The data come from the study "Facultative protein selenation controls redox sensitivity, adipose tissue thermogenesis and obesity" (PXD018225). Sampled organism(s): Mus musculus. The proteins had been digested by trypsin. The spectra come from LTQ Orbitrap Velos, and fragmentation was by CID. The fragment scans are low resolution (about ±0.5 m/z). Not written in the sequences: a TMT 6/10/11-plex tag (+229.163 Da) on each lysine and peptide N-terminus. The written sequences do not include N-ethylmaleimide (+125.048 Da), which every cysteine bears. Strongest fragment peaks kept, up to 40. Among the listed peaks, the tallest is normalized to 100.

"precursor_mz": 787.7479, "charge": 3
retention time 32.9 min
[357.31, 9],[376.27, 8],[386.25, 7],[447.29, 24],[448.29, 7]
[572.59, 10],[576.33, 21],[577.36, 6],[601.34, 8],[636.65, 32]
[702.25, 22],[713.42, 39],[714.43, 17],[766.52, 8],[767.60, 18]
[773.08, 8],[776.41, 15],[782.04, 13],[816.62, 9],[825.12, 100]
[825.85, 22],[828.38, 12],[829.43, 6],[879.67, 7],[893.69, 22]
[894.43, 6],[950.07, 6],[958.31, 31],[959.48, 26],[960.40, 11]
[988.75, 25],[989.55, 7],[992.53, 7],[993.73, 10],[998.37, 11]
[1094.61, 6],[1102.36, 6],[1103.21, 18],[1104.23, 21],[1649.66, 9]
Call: RPFSQGLQQMMDHEAK (99%)
Modifications: only the fixed ones
Monoisotopic mass: 2360.2135 Da
Error: +3.5 ppm
Share of listed intensity explained: 73%
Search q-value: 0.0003
From protein: Mitochondrial inner membrane m-AAA protease component paraplegin (Spg7, Q3ULF4)
Protein positions: 689-704
Labelled peaks:
[357.31, 9] [y4(2+)],[376.27, 8] [y1],[386.25, 7] [b1],[447.29, 24] [y2],[448.29, 7] [y2 M+1]
[572.59, 10] [b8(2+)],[576.33, 21] [y3],[577.36, 6] [y3 M+1],[601.34, 8] [n/a],[636.65, 32] [b9(2+)]
[702.25, 22] [b10(2+)],[713.42, 39] [y4],[714.43, 17] [y4 M+1],[766.52, 8] [n/a],[767.60, 18] [b11(2+)]
[773.08, 8] [n/a],[776.41, 15] [n/a],[782.04, 13] [p-H2O(3+)],[816.62, 9] [n/a],[825.12, 100] [b12(2+)]
[825.85, 22] [n/a],[828.38, 12] [y5],[829.43, 6] [y5 M+1],[879.67, 7] [n/a],[893.69, 22] [b13(2+)]
[894.43, 6] [n/a],[950.07, 6] [n/a],[958.31, 31] [b14(2+)],[959.48, 26] [y6],[960.40, 11] [y6 M+1]
[988.75, 25] [y15(2+)],[989.55, 7] [n/a],[992.53, 7] [n/a],[993.73, 10] [b15(2+)],[998.37, 11] [n/a]
[1094.61, 6] [n/a],[1102.36, 6] [n/a],[1103.21, 18] [n/a],[1104.23, 21] [n/a],[1649.66, 9] [n/a]